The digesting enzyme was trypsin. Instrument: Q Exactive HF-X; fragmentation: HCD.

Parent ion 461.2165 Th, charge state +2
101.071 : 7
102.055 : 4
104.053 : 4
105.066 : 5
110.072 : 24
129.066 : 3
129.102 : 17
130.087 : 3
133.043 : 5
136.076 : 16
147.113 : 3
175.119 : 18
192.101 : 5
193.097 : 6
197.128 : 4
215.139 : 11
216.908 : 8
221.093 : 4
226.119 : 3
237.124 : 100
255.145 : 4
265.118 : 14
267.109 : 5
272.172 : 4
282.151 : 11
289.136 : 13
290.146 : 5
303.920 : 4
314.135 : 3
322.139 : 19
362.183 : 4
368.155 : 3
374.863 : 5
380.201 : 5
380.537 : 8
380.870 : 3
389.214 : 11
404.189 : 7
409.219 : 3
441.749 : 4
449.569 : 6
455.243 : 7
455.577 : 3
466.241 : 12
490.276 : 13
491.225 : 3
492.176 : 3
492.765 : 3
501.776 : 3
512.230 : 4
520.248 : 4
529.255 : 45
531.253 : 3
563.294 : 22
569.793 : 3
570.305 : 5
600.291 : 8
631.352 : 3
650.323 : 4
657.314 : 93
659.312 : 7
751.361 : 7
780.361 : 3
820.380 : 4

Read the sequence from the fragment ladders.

The precursor has m/z 461.2165 and charge 2+, which gives a neutral mass of 920.418 Da.

Take water plus a proton (19.018) as the start and read the y series from the C-terminus:
y1 175.119: +156.101 = R
y2 272.172: +97.053 = P
y4 529.255: +257.083 = possibly C(+57.02) + P, or E + Q
y5 600.291: +71.036 = A
y6 657.314: +57.023 = G
y7 820.380: +163.066 = Y
From: last y ion; to: whole peptide (MH+); difference: 101.05 = T

b ladder from the N-terminus, baseline proton = 1.007:
b2 265.118: +264.111 = possibly T + Y
b3 322.139: +57.021 = G

Sequence with mass gaps: TYGA[gap 257.083]PR.

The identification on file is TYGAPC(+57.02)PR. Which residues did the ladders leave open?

PC(+57.02) weighs 257.083, for the gap of 257.083.
The peptide's calculated mass is 920.417 Da.

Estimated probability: 99%
Fragment assignments:
| m/z | ion |
|---|---|
| 101.071 | GA-28 internal |
| 129.066 | GA internal |
| 133.043 | C(cam) immonium |
| 136.076 | Y immonium |
| 175.119 | y1 |
| 193.097 | YG-28 internal |
| 221.093 | YG internal |
| 226.119 | GAP internal |
| 237.124 | a2 |
| 255.145 | y2-17 |
| 265.118 | b2 |
| 272.172 | y2 |
| 322.139 | b3 |
| 512.230 | y4-17 |
| 529.255 | y4 |
| 600.291 | y5 |
| 657.314 | y6 |
| 820.380 | y7 |